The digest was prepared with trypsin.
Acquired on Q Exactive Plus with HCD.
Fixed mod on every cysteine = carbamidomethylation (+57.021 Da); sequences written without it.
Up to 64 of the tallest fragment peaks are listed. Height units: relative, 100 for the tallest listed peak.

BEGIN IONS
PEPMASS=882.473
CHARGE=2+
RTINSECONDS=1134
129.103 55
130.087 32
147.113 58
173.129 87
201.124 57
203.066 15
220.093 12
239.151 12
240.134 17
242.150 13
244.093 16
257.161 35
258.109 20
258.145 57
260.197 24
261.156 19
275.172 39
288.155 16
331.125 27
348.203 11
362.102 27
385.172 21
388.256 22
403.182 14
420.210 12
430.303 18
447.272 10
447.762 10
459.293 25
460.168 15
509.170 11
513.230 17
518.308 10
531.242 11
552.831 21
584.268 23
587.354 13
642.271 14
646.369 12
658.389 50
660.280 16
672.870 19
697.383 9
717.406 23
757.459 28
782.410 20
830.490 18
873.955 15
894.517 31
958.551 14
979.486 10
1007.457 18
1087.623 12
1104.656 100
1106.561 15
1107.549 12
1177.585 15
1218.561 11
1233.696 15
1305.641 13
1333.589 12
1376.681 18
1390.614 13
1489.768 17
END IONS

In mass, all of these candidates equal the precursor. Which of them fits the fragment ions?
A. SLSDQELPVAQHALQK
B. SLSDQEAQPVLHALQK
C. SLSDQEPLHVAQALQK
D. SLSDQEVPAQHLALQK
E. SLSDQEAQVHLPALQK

Option C: SLSDQEPLHVAQALQK.

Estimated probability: 99%
Assigned peaks: 1104.656 -> y10+ | 173.129 -> a2+ | 147.113 -> y1+ | 201.124 -> b2+ | 258.145 -> y2-NH3+ | 129.103 -> y1-H2O+ | 658.389 -> y6+ | 275.172 -> y2+ | 257.161 -> y2-H2O+ | 130.087 -> y1-NH3+ | 894.517 -> y8+ | 757.459 -> y7+ | 331.125 -> internal SDQ | 459.293 -> y4+ | 388.256 -> y3+ | 385.172 -> b4-H2O+ | 552.831 -> y10++ | 782.410 -> y14++ | 258.109 -> internal QE | 672.870 -> y12-NH3++ | 1376.681 -> b13+ | 513.230 -> b5-H2O+ | 1489.768 -> b14+ | 288.155 -> b3+ | 244.093 -> internal DQ | 660.280 -> b6+ | 1233.696 -> y11+ | 203.066 -> internal SD | 460.168 -> internal SDQE | 873.955 -> prec-NH3++ | 1177.585 -> b11+ | 642.271 -> b6-H2O+ | 403.182 -> b4+ | 1305.641 -> b12+ | 587.354 -> y5+ | 242.150 -> internal LQ | 646.369 -> internal PLHVAQ | 1087.623 -> y10-NH3+ | 348.203 -> internal PLH | 531.242 -> b5+ | 447.762 -> y8++ | 518.308 -> internal PLHVA | 447.272 -> internal PLHV